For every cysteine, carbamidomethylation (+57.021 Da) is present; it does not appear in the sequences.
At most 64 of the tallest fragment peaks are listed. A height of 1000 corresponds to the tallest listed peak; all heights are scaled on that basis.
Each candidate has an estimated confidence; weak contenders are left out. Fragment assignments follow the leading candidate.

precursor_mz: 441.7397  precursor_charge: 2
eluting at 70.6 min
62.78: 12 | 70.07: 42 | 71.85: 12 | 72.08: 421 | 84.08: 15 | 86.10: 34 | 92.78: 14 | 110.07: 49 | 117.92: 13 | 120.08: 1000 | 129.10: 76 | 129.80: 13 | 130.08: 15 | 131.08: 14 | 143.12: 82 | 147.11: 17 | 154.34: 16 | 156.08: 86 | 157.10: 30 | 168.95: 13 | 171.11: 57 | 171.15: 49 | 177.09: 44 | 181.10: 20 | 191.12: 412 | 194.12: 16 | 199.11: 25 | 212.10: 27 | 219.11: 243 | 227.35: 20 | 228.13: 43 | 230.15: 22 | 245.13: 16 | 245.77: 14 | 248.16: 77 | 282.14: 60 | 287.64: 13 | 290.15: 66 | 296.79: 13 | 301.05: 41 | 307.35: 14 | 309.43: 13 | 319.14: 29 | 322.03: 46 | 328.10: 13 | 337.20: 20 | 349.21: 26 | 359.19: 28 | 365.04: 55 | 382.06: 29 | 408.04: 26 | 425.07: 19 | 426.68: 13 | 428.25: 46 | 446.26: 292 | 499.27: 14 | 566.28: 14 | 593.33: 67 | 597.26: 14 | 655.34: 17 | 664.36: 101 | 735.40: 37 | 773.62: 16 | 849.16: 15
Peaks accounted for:
147.11  y_1
248.16  y_2
349.21  y_3
446.26  y_4
593.33  y_5
664.36  y_6
735.40  y_7
219.11  b_2
290.15  b_3
129.10  y_1-H2O
130.08  y_1-NH3
230.15  y_2-H2O
428.25  y_4-H2O
191.12  a_2
171.11  internal-PT-CO
181.10  internal-PT-H2O
199.11  internal-PT
245.13  internal-FP
70.07  imm P
84.08  imm K-NH3
120.08  imm F
Top candidate: FAAFPTTK
Probability: 99%
Modified residues: none
Chemical formula: C43H63N9O11
Monoisotopic mass: 881.4647 Da
Intensity explained: 63%
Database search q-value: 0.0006
Order not fixed by the main ion series: none

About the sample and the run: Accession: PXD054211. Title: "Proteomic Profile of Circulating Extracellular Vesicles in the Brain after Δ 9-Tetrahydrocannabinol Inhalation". Sample organism: Rattus norvegicus. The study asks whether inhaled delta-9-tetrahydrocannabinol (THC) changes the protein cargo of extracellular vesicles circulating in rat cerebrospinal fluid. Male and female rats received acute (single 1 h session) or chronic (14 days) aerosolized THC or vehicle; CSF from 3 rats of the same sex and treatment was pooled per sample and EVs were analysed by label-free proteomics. Conditions of this sample: strain: Wistar; material: cerebrospinal fluid extracellular vesicles; extract: size-exclusion EV isolation, RIPA lysis, tryptic digest. Digestion of the proteins employed trypsin. What were the spectra measured on? Q Exactive HF-X.